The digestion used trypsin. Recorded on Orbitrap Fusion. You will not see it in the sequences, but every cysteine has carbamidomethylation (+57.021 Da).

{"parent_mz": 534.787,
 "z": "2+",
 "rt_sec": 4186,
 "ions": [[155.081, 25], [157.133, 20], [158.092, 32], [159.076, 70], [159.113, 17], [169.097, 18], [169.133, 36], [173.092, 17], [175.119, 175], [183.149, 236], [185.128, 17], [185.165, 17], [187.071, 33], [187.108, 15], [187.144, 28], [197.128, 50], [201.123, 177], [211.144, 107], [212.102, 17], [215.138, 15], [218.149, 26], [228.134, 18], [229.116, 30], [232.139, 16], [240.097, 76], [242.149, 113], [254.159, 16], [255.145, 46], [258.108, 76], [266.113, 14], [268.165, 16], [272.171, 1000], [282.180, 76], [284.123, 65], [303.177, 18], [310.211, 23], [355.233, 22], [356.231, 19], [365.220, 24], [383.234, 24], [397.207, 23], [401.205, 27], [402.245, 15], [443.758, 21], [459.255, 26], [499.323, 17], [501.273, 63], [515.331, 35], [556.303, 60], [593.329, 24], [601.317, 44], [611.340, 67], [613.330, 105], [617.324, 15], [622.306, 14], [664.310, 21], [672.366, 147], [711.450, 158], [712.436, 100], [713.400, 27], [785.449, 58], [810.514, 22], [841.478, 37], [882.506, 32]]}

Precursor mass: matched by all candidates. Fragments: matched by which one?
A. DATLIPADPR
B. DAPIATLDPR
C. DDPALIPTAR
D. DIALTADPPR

DAPIATLDPR, listed as B. Count the b and y ions that match: 6 for A, 8 for B, 1 for C and 3 for D.

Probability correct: 99%
Peak labels: 155.08 [int AT-H2O], 157.13 [int IA-CO], 158.09 [y1-NH3], 159.08 [a2], 169.10 [int AP], 173.09 [int AT], 175.12 [y1], 183.15 [int PI-CO], 185.13 [int IA], 187.07 [b2], 187.14 [int TL-CO], 197.13 [int TL-H2O], 201.12 [int LD-CO], 211.14 [int PI], 215.14 [int TL], 229.12 [int LD], 254.16 [y2-H2O], 255.15 [y2-NH3], 266.11 [b3-H2O], 272.17 [y2], 282.18 [int API], 284.12 [b3], 397.21 [b4], 401.21 [int ATLD], 611.34 [int PIATLD], 672.37 [y6], 785.45 [y7], 882.51 [y8]
Likely interfering peptide: EQVPVLVAGR (2+), giving 232.14 [y2], 258.11 [b2], 303.18 [y3], 402.25 [y4], 515.33 [y5], 711.45 [y7], 810.51 [y8]